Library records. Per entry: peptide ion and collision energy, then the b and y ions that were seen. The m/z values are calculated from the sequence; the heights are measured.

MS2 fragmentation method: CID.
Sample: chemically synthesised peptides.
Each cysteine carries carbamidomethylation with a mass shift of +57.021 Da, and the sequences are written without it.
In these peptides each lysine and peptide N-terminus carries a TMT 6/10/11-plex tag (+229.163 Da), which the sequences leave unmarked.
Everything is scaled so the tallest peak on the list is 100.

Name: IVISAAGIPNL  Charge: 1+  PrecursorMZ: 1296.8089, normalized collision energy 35
(442.3227,5) (b2),(555.4067,8) (b3),(642.4388,8) (b4),(713.4759,12) (b5),(784.5130,22) (b6),(841.5345,72) (b7)
(954.5618,100) (y10),(1165.7142,3) (b10)

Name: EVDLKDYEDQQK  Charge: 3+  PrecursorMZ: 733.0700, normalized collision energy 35
(359.2128,15) (b1),(376.2757,22) (y1),(458.2812,3) (b2),(504.3343,26) (y2),(522.3287,9) (b5++),(573.3082,45) (b3)
(577.7800,2) (y7++),(579.8422,66) (b6++),(632.3929,42) (y3),(661.3738,8) (b7++),(686.3922,3) (b4),(725.8951,6) (b8++)
(747.4199,11) (y4),(756.4089,6) (y8++),(783.4086,100) (b9++),(812.9510,77) (y9++),(870.4644,5) (y10++),(876.4624,5) (y5)
(919.9987,17) (y11++),(1039.5258,31) (y6),(1154.5527,8) (y7),(1158.6770,2) (b6)

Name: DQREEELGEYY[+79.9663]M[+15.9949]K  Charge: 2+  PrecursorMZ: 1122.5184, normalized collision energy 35
(345.1971,53) (b1),(376.2757,19) (y1),(473.2557,8) (b2),(508.7459,3) (b6++),(523.3112,3) (y2),(614.7798,1) (y7++)
(629.3568,23) (b3),(679.3011,1) (y8++),(739.8517,5) (b10++),(758.3994,32) (b4),(766.3408,7) (y3),(861.3665,16) (b11++)
(886.3942,8) (y11++),(887.4420,84) (b5),(929.4041,35) (y4),(934.8842,4) (b12++),(950.4235,41) (y12++),(1016.4846,100) (b6)
(1058.4468,63) (y5),(1115.4681,3) (y6),(1129.5687,26) (b7),(1186.5901,15) (b8),(1228.5522,52) (y7),(1315.6327,77) (b9)
(1357.5948,17) (y8),(1478.6960,19) (b10),(1486.6375,11) (y9),(1615.6801,7) (y10),(1721.7257,15) (b11),(1771.7811,7) (y11)
(1868.7611,9) (b12),(1899.8397,9) (y12)